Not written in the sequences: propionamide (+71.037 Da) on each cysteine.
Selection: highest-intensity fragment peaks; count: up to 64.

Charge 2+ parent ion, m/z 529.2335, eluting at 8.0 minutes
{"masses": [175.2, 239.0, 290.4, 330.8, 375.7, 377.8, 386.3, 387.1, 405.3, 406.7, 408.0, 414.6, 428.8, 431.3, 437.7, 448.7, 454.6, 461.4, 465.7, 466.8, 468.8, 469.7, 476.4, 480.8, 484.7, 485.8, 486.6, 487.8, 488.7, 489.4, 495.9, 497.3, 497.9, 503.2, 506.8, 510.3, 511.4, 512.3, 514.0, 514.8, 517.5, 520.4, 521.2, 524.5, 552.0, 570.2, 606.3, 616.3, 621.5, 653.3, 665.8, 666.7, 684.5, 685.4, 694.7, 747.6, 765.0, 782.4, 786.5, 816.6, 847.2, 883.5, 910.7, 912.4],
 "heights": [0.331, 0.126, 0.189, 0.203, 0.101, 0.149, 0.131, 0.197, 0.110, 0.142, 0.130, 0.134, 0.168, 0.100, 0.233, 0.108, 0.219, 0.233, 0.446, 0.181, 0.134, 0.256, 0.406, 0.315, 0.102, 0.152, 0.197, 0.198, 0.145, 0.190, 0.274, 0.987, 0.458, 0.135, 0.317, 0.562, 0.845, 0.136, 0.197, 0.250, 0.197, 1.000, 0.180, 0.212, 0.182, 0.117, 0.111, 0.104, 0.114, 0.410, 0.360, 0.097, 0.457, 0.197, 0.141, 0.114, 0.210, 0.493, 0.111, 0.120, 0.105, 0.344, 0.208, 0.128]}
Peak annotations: 175.2 [y1]; 290.4 [y2]; 405.3 [b3]; 520.4 [parent-18^2]; 524.5 [y4]; 621.5 [b5]; 653.3 [y5]; 782.4 [y6]; 883.5 [b7]; 910.7 [y7]
Proposed peptide: M[Oxidation]KEESFDR (99%)
Modified residues: oxidation on M1
Molecular formula: C43H68N12O17S
Cleavages seen: 7 of 7
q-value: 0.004
From protein: 3-oxoacyl-[acyl-carrier-protein] reductase (fabG, A0A4P9C3S2)
Position in protein: 102-109
Observed mass: 1056.452 Da

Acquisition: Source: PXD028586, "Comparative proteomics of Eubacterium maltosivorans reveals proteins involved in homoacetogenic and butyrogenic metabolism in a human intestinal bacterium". organism=Eubacterium maltosivorans. Conditions of this sample: material: cells; time: late exponential phase. Digestion of the proteins employed trypsin. Acquisition details: instrument LTQ Orbitrap, fragmentation CID. The fragment scans are low resolution (about ±0.5 m/z).